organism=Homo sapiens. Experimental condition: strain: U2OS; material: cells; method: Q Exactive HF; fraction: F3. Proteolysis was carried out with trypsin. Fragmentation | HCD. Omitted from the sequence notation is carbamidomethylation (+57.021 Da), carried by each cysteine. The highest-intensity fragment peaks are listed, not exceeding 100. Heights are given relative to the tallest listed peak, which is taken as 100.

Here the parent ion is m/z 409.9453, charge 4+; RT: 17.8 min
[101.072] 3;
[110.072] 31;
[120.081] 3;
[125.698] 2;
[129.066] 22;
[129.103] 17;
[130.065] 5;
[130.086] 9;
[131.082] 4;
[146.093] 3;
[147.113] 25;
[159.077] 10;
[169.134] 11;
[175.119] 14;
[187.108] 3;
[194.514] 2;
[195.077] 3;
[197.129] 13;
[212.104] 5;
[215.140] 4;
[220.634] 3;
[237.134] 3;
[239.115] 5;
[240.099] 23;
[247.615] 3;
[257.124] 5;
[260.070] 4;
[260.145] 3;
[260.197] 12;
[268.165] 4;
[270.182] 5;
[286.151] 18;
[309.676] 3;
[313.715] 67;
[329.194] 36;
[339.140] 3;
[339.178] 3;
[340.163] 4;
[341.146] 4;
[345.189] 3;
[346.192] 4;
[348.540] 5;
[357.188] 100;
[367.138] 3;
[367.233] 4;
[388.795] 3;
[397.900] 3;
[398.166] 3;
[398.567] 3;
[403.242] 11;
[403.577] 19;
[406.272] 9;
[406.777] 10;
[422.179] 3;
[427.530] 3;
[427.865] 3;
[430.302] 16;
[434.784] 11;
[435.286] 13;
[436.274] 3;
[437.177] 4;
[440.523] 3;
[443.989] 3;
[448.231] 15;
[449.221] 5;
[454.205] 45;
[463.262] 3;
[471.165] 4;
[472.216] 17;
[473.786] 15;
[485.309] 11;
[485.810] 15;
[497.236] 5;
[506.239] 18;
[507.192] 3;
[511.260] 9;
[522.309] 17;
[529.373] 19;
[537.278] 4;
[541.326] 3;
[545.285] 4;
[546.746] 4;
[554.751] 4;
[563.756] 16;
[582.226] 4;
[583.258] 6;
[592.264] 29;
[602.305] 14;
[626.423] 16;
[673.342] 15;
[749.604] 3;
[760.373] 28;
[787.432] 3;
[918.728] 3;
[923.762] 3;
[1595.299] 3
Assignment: REAPGN[+0.9840]GGHSAGPSWR (confidence 0.99)
Source protein: DNA oxidative demethylase ALKBH2 (ALKBH2, Q6NS38); Neutral mass: 1635.752 Da; Residues whose order the peaks leave open: R1-E2, S14-W15
Identified fragments:
- y1, 175.119
- y3, 448.231
- y4, 545.285
- y5, 602.305
- y6, 673.342
- y7, 760.373
- y8++, 449.221
- y10++, 506.239
- y11++, 563.756
- y12++, 592.264
- y13+++, 427.530
- b2, 286.151
- b3, 357.188
- b5, 511.260
- b12++, 546.746
- y10-H2O++, 497.236
- y11-H2O++, 554.751
- y12-H2O++, 583.258
- b3-H2O, 339.178
- b3-NH3, 340.163
- a3, 329.194
- int. GGHS, 339.140
- int. APGN[+0.9840], 341.146
- int. N[+0.9840]GGH, 367.138
- H immonium, 110.072
- y13+++ M+1, 427.865